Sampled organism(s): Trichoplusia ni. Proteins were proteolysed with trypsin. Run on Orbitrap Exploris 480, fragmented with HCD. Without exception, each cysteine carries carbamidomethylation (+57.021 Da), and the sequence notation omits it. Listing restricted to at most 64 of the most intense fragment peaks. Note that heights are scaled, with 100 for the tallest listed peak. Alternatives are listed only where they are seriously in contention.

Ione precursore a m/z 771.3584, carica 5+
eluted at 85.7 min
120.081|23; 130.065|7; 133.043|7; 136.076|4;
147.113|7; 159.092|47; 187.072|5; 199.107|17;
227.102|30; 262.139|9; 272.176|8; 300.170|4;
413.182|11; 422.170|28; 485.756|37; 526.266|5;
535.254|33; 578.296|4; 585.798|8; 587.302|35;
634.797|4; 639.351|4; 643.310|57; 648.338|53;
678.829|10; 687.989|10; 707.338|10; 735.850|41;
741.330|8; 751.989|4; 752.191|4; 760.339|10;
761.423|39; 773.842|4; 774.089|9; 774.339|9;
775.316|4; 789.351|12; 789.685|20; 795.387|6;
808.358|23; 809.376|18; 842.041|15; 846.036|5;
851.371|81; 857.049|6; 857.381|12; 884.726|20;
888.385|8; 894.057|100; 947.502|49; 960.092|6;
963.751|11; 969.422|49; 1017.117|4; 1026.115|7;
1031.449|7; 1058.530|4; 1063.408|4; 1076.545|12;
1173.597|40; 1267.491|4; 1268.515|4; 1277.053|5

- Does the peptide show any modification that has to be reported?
  No, nothing to report.

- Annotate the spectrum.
  147.113 y1 +K; 262.139 y2 +D; 422.170 y3 +C; 535.254 y4 +L; 648.338 y5 +L; 761.423 y6 +I; 947.502 y7 +W; 1076.545 y8 +E; 1173.597 y9 +P; 587.302 y9 2+; 485.756 b8 2+; 585.798 b10 2+ +AE; 643.310 b11 2+ +D; 678.829 b12 2+ +A; 707.338 b13 2+ +G; 735.850 b14 2+ +G; 687.989 b18 3+; 741.330 b19 3+ +C; 760.339 b20 3+ +G; 789.351 b21 3+ +S; 808.358 b22 3+ +G; 851.371 b23 3+ +E; 894.057 b24 3+ +Q; 969.422 b26 3+ +PE; 1031.449 b27 3+ +W; 1058.530 y8-H2O; 578.296 y9-H2O 2+; 634.797 b11-NH3 2+; 187.072 internal DA; 199.107 internal PE-CO; 227.102 internal PE; 272.176 internal WI-CO; 300.170 internal WI; 413.182 internal PEW; 526.266 internal PEWI; 639.351 internal PEWIL; 120.081 imm F; 133.043 imm C(cam); 159.092 imm W; 789.685 b21 3+ iso1

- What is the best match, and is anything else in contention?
  * RARTLQEDAEDAGGFCQRCGSGEQPEWILLCDK (99%)

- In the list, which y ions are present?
  y1, y2, y3, y4, y5, y6, y7, y8 and y9.

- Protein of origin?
  Remodeling and spacing factor 1-like (LOC113497447, A0A7E5VXF6), residues 968 to 1000.

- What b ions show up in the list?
  b8, b10, b11, b12, b13, b14, b18, b19, b20, b21, b22, b23, b24, b26 and b27.